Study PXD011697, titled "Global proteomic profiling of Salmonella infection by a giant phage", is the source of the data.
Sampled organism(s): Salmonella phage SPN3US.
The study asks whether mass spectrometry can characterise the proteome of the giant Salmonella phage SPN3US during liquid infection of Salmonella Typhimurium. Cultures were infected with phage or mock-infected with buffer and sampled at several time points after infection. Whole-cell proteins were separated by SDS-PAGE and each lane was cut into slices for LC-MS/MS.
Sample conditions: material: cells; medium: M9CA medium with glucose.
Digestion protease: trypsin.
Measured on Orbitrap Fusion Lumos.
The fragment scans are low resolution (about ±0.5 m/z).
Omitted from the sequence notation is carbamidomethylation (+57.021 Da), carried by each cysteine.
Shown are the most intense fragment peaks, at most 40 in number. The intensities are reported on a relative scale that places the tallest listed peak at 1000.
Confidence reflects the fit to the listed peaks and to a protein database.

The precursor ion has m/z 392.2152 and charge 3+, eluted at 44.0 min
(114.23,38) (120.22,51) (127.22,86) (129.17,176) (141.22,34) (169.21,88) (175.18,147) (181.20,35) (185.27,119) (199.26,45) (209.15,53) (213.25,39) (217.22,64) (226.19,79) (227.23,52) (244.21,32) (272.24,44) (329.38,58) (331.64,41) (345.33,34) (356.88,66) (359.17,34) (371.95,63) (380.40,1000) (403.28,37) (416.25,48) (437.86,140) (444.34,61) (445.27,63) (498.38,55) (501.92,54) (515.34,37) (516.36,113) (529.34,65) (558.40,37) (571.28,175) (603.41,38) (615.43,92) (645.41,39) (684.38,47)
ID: GDKDPFALRR (high, 99%)
PTMs: none
Theoretical neutral mass: 1173.6255 Da
Precursor mass error: -1.4 ppm
Intensity explained: 44%
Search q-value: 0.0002
Neutral mass: 1173.624 Da
Residues whose order the peaks leave open: G1-D2, P5-F6, L8-R9
Marked peaks: 120.22 imm. F, 175.18 y1, 380.40 y6++, 416.25 b4, 437.86 y7++, 444.34 y3, 498.38 y4-NH3, 501.92 y8++, 515.34 y4